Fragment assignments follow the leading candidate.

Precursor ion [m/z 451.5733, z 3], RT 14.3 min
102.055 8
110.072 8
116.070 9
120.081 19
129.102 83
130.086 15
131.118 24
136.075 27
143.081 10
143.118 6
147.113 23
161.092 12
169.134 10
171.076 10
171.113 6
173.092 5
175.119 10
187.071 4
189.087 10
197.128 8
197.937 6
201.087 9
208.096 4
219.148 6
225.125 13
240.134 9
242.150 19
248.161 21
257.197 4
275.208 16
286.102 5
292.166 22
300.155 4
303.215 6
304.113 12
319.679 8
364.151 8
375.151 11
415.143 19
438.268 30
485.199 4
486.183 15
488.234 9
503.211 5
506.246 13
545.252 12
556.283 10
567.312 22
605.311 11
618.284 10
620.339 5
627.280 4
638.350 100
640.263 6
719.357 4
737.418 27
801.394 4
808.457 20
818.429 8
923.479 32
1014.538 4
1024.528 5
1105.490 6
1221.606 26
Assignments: {"Imm-E": 102.055, "y1-H2O": 129.102, "y1-NH3": 130.086, "Imm-Y": 136.075, "internal AV-CO": 143.118, "y1": 147.113, "internal ST-CO": 161.092, "internal ST-H2O": 171.076, "internal AV": 171.113, "internal AE-CO": 173.092, "internal DA": 187.071, "internal ST": 189.087, "internal AE": 201.087, "b2-NH3": 225.125, "b2": 242.150, "y2-H2O": 257.197, "y2": 275.208, "internal STD-H2O": 286.102, "internal YK": 292.166, "internal VAE": 300.155, "internal STD": 304.113, "y5 2+": 319.679, "internal AEY": 364.151, "internal STDA": 375.151, "y3": 438.268, "b5": 545.252, "y10 2+": 556.283, "y4": 567.312, "y5-H2O": 620.339, "y5": 638.350, "y6": 737.418, "y7": 808.457, "y8": 923.479, "y9": 1024.528, "y11-H2O": 1221.606}
Peptide candidates:
1) IQSTDAVAEYKK [secure]
Elemental formula: C59H97N15O21; Mass error: -0.2 ppm; Explained intensity: 70%; Backbone bonds with an ion: 10 of 11; From protein: Phosphopantothenate-cysteine ligase (SMACR_05243, A0A8S8ZTD0); Species: Sordaria macrospora; Order not fixed by the main ion series: I1-Q2

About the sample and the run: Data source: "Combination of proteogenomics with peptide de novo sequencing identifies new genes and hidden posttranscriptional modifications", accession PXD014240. Organism: Sordaria macrospora. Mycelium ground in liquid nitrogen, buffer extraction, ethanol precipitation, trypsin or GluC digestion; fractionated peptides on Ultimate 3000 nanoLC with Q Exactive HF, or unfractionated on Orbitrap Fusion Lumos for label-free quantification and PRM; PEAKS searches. Sample conditions: strain: R19027 (wild type); genotype: wild type; genome: PRJNA391581; material: mycelium; time: 7 days; medium: BMM liquid medium; method: trypsin digestion, pH 8. enzyme=trypsin.